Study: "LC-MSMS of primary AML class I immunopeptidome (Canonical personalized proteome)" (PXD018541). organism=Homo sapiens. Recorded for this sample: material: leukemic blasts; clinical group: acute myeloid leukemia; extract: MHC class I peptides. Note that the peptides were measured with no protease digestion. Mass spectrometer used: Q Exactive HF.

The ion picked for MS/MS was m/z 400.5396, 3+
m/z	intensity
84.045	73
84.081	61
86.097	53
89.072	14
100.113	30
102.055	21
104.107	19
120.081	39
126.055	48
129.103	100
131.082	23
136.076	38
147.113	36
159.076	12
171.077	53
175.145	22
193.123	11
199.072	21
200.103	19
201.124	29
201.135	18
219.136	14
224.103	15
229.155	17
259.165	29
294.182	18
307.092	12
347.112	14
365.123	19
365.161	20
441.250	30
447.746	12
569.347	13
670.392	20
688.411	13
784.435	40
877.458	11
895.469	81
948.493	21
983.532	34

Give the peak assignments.
  129.103 y1-H2O
  895.469 y7-NH3
  84.045 E-H2O immonium
  84.081 K-NH3 immonium
  784.435 y6
  120.081 F immonium
  147.113 y1
  983.532 y8
  441.250 y3
  102.055 a1
  199.072 b2-H2O
  670.392 y5
  294.182 y2
  569.347 y4
  447.746 y7-H2O 2+

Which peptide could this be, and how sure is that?
ESAQNTKFFK (confidence 99%)

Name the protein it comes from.
Microfibrillar-associated protein 1 (MFAP1, P55081), residues 409 to 418.